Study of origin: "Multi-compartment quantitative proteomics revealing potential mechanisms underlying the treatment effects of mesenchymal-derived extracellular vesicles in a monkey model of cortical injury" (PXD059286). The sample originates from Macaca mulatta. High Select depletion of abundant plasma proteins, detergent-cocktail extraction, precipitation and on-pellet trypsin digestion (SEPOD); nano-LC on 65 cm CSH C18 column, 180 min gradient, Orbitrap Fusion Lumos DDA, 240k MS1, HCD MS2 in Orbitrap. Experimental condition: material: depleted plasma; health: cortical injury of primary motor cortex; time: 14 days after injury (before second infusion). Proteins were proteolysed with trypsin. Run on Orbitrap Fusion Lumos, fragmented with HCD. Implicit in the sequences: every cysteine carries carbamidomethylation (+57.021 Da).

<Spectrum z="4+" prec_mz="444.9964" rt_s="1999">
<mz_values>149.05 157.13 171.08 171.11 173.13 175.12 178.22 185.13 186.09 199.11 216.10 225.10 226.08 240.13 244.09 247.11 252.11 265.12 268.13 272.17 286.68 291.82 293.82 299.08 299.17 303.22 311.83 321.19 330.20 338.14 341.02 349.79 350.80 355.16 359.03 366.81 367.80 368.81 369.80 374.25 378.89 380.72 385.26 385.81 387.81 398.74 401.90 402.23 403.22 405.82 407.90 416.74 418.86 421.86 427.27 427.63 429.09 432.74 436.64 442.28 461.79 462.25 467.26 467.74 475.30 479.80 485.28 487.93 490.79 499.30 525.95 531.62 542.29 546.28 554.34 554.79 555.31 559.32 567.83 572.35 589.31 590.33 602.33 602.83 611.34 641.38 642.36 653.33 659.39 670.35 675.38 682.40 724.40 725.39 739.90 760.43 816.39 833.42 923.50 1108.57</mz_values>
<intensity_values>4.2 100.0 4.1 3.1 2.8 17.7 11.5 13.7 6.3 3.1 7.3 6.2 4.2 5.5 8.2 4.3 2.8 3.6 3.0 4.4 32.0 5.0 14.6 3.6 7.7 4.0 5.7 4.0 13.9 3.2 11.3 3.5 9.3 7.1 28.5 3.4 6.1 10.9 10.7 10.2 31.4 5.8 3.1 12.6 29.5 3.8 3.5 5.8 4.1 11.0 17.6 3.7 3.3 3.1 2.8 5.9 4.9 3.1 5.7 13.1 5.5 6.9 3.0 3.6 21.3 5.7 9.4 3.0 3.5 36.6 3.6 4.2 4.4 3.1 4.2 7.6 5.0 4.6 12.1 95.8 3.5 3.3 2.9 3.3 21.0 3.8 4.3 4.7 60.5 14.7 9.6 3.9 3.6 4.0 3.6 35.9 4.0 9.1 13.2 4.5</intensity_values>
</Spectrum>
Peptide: AINEKLGQYTSPTAKR - confident, 99%
Mods: none | Calculated monoisotopic mass: 1775.9530 Da | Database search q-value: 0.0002 | Source protein: Uncharacterized protein (LOC723314, H9H2P7) | Taxon: Macaca mulatta | Order not fixed by the main ion series: A1-I2, K5-L6, G7-Q8
Peaks accounted for: 175.12 (y1) | 303.22 (y2) | 374.25 (y3) | 475.30 (y4) | 572.35 (y5) | 286.68 (y5^2+) | 659.39 (y6) | 330.20 (y6^2+) | 760.43 (y7) | 380.72 (y7^2+) | 923.50 (y8) | 462.25 (y8^2+) | 1108.57 (y10) | 554.79 (y10^2+) | 675.38 (y12^2+) | 739.90 (y13^2+) | 531.62 (y14^3+) | 185.13 (b2) | 299.17 (b3) | 554.34 (y5-H2O) | 641.38 (y6-H2O) | 642.36 (y6-NH3) | 321.19 (y6-H2O^2+) | 546.28 (y10-NH3^2+) | 602.33 (y11-H2O^2+) | 157.13 (a2) | 171.11 (internal-LG) | 186.09 (internal-GQ) | 199.11 (internal-PT) | 216.10 (internal-NE-CO) | 226.08 (internal-NE-H2O) | 244.09 (internal-NE) | 247.11 (internal-YT-H2O) | 265.12 (internal-YT) | 427.27 (internal-KLGQ)